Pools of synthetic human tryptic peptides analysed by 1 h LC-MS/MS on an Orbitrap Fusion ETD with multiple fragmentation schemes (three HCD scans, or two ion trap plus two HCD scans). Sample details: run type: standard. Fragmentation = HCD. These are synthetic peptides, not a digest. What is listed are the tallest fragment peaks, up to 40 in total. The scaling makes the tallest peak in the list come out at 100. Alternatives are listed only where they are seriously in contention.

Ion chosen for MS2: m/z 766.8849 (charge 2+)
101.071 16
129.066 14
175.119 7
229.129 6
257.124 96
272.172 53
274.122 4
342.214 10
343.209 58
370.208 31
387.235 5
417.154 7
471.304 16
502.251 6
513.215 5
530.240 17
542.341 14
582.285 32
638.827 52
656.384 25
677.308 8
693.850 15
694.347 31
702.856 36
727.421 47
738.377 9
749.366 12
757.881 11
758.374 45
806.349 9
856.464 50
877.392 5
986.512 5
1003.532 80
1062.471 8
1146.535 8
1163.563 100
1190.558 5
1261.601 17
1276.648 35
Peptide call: GAQLC(+57.02)FEANAKAPR 99%
Formula: C65H105N21O20S | Bond coverage: 13 of 13 | Precursor neutral mass: 1531.755 Da | Residues whose order the peaks leave open: none
Assignments: 101.071 = a2+, 129.066 = b2+, 175.119 = y1+, 229.129 = a3+, 257.124 = b3+, 272.172 = y2+, 274.122 = LC(+57.02) internal, 342.214 = a4+, 343.209 = y3+, 370.208 = b4+, 471.304 = y4+, 513.215 = b5-NH3+, 530.240 = b5+, 542.341 = y5+, 582.285 = y10++, 638.827 = y11++, 656.384 = y6+, 677.308 = b6+, 693.850 = y12-H2O++, 694.347 = y12-NH3++, 702.856 = y12++, 727.421 = y7+, 738.377 = y13++, 757.881 = parent-H2O++, 758.374 = parent-NH3++, 806.349 = b7+, 856.464 = y8+, 877.392 = b8+, 986.512 = y9-NH3+, 1003.532 = y9+, 1062.471 = b10+, 1146.535 = y10-NH3+, 1163.563 = y10+, 1190.558 = b11+, 1261.601 = b12+, 1276.648 = y11+